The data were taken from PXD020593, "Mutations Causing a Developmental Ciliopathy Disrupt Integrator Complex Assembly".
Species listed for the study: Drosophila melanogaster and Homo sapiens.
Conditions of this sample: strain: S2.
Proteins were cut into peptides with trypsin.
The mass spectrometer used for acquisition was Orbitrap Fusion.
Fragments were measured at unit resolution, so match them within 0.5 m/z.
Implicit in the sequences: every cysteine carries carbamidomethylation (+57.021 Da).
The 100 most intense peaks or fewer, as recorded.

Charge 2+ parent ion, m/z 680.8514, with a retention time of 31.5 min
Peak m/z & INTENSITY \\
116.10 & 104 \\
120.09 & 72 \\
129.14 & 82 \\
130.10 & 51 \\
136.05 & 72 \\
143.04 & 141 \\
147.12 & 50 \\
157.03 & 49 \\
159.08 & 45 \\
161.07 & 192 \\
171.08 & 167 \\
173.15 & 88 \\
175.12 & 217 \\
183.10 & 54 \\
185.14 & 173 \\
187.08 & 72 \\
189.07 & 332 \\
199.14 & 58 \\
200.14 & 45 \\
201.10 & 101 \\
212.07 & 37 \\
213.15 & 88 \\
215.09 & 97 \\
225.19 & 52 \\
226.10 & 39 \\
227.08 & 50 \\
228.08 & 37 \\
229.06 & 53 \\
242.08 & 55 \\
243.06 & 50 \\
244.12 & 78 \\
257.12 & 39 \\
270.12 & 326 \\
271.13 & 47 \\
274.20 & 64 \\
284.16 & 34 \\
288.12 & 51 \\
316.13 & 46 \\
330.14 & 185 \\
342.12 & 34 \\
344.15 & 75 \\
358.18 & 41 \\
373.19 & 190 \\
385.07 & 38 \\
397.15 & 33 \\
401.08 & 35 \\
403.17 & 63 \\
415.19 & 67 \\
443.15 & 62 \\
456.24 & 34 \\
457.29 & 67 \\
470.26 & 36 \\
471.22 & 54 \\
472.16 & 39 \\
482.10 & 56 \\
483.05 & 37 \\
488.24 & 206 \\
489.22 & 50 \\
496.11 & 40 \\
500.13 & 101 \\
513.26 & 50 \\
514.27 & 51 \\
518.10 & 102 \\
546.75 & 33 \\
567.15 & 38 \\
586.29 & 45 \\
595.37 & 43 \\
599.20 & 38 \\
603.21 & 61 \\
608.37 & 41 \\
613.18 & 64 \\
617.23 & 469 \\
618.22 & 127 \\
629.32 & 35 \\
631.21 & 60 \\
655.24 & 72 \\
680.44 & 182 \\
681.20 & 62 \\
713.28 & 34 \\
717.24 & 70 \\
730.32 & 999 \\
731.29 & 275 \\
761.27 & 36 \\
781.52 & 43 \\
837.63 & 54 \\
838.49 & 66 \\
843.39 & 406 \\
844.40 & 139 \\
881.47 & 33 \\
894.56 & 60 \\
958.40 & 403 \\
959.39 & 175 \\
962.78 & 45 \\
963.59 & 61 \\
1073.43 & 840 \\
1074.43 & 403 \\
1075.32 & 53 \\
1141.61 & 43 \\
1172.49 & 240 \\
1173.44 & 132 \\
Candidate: STVDDIIEDVVR (0.99)
Molecular formula: C57H97N15O23
Precursor error: +0.1 ppm
Backbone bonds with an ion: 10 of 11
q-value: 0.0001
Protein match: Protein split ends (spen, Q8SX83)
Protein positions: 4515-4526
Measured neutral mass: 1359.688 Da
Peak identities:
y1-H2O: 157.03
a2: 161.07
b2-H2O: 171.08
y1: 175.12
b2: 189.07
y2-NH3: 257.12
b3-H2O: 270.12
y2: 274.20
b3: 288.12
y3: 373.19
b4-H2O: 385.07
b4: 403.17
y4-H2O: 470.26
y4: 488.24
y4 13C: 489.22
b5-H2O: 500.13
b5: 518.10
y5-H2O: 599.20
a6: 603.21
b6-H2O: 613.18
y5: 617.23
y5 13C: 618.22
b6: 631.21
y6-NH3: 713.28
y6: 730.32
y6 13C: 731.29
y7: 843.39
y7 13C: 844.40
y8: 958.40
y8 13C: 959.39
y9: 1073.43
y9 13C: 1074.43
y10: 1172.49
y10 13C: 1173.44